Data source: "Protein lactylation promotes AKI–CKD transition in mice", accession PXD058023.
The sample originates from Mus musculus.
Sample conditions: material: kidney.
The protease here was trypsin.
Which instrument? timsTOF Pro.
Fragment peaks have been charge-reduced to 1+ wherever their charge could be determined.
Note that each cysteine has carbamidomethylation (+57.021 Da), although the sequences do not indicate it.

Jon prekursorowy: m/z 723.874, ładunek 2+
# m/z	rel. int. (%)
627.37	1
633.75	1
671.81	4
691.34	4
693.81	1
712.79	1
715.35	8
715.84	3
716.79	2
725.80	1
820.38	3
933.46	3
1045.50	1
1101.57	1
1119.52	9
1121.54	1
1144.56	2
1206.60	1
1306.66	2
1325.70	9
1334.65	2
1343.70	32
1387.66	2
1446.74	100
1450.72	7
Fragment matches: {"b5": 627.37, "y6": 691.34, "y7": 820.38, "y8": 933.46, "b9": 1045.50, "y10": 1119.52, "prec": 1446.74}
Top candidate: LK(+86.04)GELESSDQVR
ID confidence: long shot